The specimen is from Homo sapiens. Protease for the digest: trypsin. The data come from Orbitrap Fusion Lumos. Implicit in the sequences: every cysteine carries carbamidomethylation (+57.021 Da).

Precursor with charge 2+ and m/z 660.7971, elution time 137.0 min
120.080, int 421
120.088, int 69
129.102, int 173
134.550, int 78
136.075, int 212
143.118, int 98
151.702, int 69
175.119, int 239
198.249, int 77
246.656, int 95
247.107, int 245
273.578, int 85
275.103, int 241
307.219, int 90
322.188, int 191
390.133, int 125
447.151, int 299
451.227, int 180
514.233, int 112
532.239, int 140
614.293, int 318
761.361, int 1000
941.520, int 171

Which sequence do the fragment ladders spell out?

A precursor at m/z 660.7971 with charge 2+ means a neutral mass of 1319.580 Da.

Here is the y series, read from the C-terminus and starting from water plus a proton (19.018):
y1 175.119: +156.101 = R
y2 322.188: +147.069 = F
y3 451.227: +129.039 = E
y4 614.293: +163.066 = Y
y5 761.361: +147.068 = F
Step from the final y ion to the whole peptide (MH+): 559.23 = residues left unassigned

b ions read from the N-terminal end; the starting point is a proton (1.007):
b ion 275.103: +274.096 = residues left unassigned
b ion 390.133: +115.030 = D
b ion 447.151: +57.018 = G

The complement of y 761.361 lies 113.08 from b 447.151: L/I

Putting the steps together: [274.096 Da]DGLFYEFR. This is not a full sequence. Leu and Ile weigh the same, so both are written L.

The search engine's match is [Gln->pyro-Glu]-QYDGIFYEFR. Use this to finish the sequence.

274.096: [Gln->pyro-Glu]-QY, 274.095 by calculation
Its calculated mass is 1319.582 Da, and the precursor gives 1319.580.

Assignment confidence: firm, 99%
Peaks accounted for: 120.080 Imm-F; 136.075 Imm-Y; 175.119 y1+; 247.107 a2+; 275.103 b2+; 322.188 y2+; 390.133 b3+; 447.151 b4+; 451.227 y3+; 614.293 y4+; 761.361 y5+